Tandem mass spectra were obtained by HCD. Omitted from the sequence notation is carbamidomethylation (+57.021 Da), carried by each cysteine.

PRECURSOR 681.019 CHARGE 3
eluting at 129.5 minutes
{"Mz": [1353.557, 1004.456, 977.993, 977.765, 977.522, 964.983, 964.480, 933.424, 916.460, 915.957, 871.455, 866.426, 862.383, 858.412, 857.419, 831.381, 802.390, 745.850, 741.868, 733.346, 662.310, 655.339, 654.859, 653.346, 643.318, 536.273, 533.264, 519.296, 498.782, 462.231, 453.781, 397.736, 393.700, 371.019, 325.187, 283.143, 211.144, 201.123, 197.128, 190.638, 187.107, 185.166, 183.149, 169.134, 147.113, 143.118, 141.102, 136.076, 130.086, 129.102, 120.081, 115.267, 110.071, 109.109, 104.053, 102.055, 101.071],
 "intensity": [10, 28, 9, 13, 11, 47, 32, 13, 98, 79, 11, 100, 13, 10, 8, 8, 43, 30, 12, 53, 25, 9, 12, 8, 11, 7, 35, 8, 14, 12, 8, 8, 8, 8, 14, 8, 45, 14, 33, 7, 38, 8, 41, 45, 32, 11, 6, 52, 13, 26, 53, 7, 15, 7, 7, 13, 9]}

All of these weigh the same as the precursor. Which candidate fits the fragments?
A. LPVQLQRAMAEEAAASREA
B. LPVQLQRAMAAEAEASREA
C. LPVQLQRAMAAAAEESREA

B, namely LPVQLQRAMAAEAEASREA. Totals of matched b and y ions: 12 for A, 16 for B and 12 for C.

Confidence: 0.99
Peaks accounted for: imm Q at 101.071 | imm E at 102.055 | imm M at 104.053 | internal PV-CO at 169.134 | a2 at 183.149 | internal PV at 197.128 | b2 at 211.144 | internal PVQ at 325.187 | b8 2+ at 453.781 | y4 at 462.231 | b9 2+ at 519.296 | y5 at 533.264 | b12 2+ at 654.859 | y6 at 662.310 | y7 at 733.346 | y14 2+ at 745.850 | y15 2+ at 802.390 | y16-H2O 2+ at 857.419 | y8 at 862.383 | y16 2+ at 866.426 | y17 2+ at 915.957 | y17 2+ isotope at 916.460 | y9 at 933.424 | y18 2+ at 964.480 | y18 2+ isotope at 964.983 | y10 at 1004.456